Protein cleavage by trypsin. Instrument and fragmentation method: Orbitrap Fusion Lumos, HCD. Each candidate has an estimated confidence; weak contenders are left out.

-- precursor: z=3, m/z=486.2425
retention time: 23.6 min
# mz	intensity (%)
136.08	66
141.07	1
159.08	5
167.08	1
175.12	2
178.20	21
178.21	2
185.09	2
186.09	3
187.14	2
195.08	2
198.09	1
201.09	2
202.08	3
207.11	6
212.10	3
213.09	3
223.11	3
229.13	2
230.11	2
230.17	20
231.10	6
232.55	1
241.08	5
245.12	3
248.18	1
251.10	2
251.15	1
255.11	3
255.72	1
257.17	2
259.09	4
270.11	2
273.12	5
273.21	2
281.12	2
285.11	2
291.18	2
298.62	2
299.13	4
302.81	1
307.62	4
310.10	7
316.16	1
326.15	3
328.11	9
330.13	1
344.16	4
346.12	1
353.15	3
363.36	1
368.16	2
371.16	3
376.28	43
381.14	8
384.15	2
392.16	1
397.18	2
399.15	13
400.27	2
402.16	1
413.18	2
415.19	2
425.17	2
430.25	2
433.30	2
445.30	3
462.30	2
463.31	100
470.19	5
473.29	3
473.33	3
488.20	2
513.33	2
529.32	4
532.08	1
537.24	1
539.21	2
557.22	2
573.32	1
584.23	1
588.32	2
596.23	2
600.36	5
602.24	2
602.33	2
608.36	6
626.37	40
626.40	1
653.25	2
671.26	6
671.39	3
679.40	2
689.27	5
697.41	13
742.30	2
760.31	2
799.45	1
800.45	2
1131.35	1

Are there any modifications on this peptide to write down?
Modified: yes (a TMT 6/10/11-plex tag on K13).

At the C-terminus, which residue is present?
Lysine, i.e. K.

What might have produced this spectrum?
EESAASGGAAYSK[TMT6plex] - firm, 99%

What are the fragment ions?
376.28 (y1) | 463.31 (y2) | 626.37 (y3) | 697.41 (y4) | 259.09 (b2) | 346.12 (b3) | 488.20 (b5) | 689.27 (b8) | 760.31 (b9) | 445.30 (y2-H2O) | 608.36 (y3-H2O) | 679.40 (y4-H2O) | 241.08 (b2-H2O) | 328.11 (b3-H2O) | 399.15 (b4-H2O) | 470.19 (b5-H2O) | 557.22 (b6-H2O) | 671.26 (b8-H2O) | 742.30 (b9-H2O) | 231.10 (a2) | 141.07 (internal-SA-H2O) | 159.08 (internal-SA) | 186.09 (internal-GGA) | 202.08 (internal-SGG) | 212.10 (internal-SAA-H2O) | 223.11 (internal-YS-CO) | 230.11 (internal-SAA) | 251.10 (internal-YS) | 273.12 (internal-ASGG) | 136.08 (immonium Y) | 230.17 (cleaved tag)

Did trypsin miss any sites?
No missed cleavages.

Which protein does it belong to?
Thyroid hormone receptor-associated protein 3 (Thrap3, Q569Z6), residues 334 to 346.

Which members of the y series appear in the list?
y1, y2, y3 and y4.

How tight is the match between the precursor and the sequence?
A theoretical m/z of 486.2421 puts the error at +0.8 ppm.